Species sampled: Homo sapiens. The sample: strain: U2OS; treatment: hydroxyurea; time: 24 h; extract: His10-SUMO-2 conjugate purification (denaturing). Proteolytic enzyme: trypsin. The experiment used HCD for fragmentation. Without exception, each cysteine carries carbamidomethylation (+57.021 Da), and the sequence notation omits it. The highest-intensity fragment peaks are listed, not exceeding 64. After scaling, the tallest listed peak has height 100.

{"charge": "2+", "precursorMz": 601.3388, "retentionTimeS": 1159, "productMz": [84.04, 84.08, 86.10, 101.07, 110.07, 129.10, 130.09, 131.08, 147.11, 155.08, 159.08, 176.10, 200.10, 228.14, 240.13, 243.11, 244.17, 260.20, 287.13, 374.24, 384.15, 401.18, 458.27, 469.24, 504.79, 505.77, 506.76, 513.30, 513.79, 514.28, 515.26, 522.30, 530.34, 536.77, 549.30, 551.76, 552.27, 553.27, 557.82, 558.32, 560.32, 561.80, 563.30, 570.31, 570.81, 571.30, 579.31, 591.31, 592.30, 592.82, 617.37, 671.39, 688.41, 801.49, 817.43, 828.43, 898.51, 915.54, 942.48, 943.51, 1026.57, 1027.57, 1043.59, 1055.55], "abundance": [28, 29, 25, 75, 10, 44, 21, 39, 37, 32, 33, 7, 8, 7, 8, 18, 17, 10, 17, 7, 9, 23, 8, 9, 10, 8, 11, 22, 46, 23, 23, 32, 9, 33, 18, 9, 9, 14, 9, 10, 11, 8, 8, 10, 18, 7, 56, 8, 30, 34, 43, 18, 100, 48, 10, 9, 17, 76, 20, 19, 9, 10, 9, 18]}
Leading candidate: SAQNLASRNLK
Reliability: very strong
Elemental formula: C49H88N18O17
Monoisotopic mass: 1200.6575 Da
Matched intensity: 68%
Taxon: Homo sapiens
Neutral mass: 1200.663 Da
Ion assignments: 147.11 y1 +K | 260.20 y2 +L | 374.24 y3 +N | 530.34 y4 +R | 617.37 y5 +S | 688.41 y6 +A | 801.49 y7 +L | 915.54 y8 +N | 458.27 y8²⁺ | 1043.59 y9 +Q | 522.30 y9²⁺ | 557.82 y10²⁺ +A | 159.08 b2 +SA | 287.13 b3 +Q | 401.18 b4 +N | 828.43 b8 | 942.48 b9 +N | 1055.55 b10 +L | 129.10 y1-H2O | 130.09 y1-NH3 | 671.39 y6-NH3 | 898.51 y8-NH3 | 1026.57 y9-NH3 | 513.30 y9-H2O²⁺ | 513.79 y9-NH3²⁺ | 549.30 y10-NH3²⁺ | 384.15 b4-NH3 | 131.08 a2 | 1027.57 a10 | 200.10 int AQ | 228.14 int NL | 243.11 int QN | 84.04 immonium Q-NH3 | 84.08 immonium K-NH3 | 86.10 immonium L/I | 101.07 immonium Q | 558.32 y10²⁺ M+1